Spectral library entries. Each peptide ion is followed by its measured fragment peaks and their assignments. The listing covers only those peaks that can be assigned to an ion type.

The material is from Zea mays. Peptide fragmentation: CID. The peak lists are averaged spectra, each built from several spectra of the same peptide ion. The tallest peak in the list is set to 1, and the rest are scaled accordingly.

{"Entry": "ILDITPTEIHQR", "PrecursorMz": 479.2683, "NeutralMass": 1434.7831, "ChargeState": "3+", "mass": [880.451,783.400,440.728,981.498,682.352,553.311,491.252,440.229,342.195,863.427,330.159,443.242,605.304,303.171,482.245,862.439,423.202,661.846,766.376,765.388,199.176,706.341,328.145,429.190,578.286,1094.580,964.477,310.134,665.331], "rel": [1.000,0.345,0.308,0.215,0.201,0.178,0.176,0.149,0.085,0.072,0.066,0.059,0.052,0.050,0.049,0.047,0.041,0.036,0.035,0.034,0.033,0.031,0.030,0.029,0.028,0.026,0.026,0.026,0.023], "annotation": ["y7+","y6+","y7++","y8+","y5+","y4+","y8++","y3+","b3+","y7-NH3+","DIT internal","LDIT internal","y10++","y2+","y8-H2O++","y7-H2O+","y3-NH3+","y11++","y6-NH3+","y6-H2O+","a2+","PTEIHQ internal","PTE internal","TPTE internal","PTEIH internal","y9+","y8-NH3+","PTE-H2O internal","y5-NH3+"]}
Confidence: 99%